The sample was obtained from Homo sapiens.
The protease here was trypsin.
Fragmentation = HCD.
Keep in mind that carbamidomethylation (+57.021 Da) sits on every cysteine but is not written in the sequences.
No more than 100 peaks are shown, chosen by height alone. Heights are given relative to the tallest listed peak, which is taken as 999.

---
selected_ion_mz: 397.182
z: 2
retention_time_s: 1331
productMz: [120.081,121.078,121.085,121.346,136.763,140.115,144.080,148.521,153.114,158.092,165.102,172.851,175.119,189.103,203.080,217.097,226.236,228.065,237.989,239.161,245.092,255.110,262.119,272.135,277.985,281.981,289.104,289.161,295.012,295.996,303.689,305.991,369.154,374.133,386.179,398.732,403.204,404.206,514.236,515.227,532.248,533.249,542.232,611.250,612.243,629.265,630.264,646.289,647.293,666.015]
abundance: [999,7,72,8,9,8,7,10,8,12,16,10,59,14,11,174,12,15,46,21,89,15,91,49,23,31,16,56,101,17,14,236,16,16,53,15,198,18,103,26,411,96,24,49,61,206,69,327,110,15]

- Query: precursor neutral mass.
  Neutral mass: 792.349 Da; formula: (m/z − 1.00728) × 2.

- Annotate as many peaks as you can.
  - y1, 175.119
- y2, 289.161
- y3, 403.204
- y4, 532.248
- y5, 646.289
- b2, 262.119
- y1-NH3, 158.092
- y2-NH3, 272.135
- y3-NH3, 386.179
- y4-H2O, 514.236
- y4-NH3, 515.227
- y5-NH3, 629.265
- b2-NH3, 245.092
- b3-NH3, 374.133
- imm F, 120.081
- imm F isotope, 121.085
- y3 isotope, 404.206
- y4 isotope, 533.249
- y5-NH3 isotope, 630.264
- y5 isotope, 647.293

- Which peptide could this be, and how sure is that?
  FNENNR
Confidence: secure, 99%
Alternative assignments: nothing close

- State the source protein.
  Galectin-3 (LGALS3, P17931), residues 163 to 168.

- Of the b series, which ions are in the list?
  b2.